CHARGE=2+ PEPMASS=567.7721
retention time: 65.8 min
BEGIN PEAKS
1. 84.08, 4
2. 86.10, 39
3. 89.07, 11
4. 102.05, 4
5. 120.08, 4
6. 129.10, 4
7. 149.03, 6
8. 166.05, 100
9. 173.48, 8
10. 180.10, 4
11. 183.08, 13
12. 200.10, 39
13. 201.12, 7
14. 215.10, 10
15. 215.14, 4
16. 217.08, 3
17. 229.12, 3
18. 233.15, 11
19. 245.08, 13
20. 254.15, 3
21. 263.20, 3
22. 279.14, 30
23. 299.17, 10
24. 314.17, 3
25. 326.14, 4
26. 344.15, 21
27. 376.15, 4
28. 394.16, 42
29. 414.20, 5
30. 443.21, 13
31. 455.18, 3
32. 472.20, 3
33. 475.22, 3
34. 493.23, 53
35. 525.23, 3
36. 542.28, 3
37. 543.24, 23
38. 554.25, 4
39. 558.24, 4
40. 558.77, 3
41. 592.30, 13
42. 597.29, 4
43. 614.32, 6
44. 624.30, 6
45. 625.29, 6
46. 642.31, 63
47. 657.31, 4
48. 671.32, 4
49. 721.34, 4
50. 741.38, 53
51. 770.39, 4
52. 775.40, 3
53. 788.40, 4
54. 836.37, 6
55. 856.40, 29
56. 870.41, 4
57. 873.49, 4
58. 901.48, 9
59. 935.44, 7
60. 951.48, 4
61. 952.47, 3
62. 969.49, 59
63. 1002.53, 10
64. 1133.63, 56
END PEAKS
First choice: AQVDEVVDIM(ox), probability 99%
Formula: C47H79N11O19S | Theoretical neutral mass: 1133.5274 Da | Explained intensity: 80% | Backbone bonds with an ion: 8 of 9 | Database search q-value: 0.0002 | Organism: Homo sapiens | Neutral mass: 1133.530 Da
Marked peaks: y1+ (166.05), b6+ (642.31), b9+ (969.49), y4+ (493.23), b7+ (741.38), y3+ (394.16), imm(L/I) (86.10), b2+ (200.10), y2+ (279.14), b8+ (856.40), b5+ (543.24), internal-VDE (344.15), internal-VDEV (443.21), b2-NH3+ (183.08), y5+ (592.30), internal-DE (245.08), internal-VD (215.10), b3+ (299.17), y8+ (935.44), internal-EV-CO (201.12), b6-NH3+ (625.29), y7+ (836.37), a6+ (614.32), b6-H2O+ (624.30), b4+ (414.20), internal-VDE-H2O (326.14), imm(E) (102.05), y3-H2O+ (376.15), y6+ (721.34), y2-CH4SO+ (215.14), b9-H2O+ (951.48), y4-H2O+ (475.22), internal-DE-CO (217.08), parent-H2O++ (558.77), b9-NH3+ (952.47), internal-EV (229.12), internal-VVD (314.17), b5-H2O+ (525.23), internal-QVDE (472.20)

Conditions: The sample was sourced from Homo sapiens. Protease: none. Measurements were performed with Orbitrap Fusion as the instrument.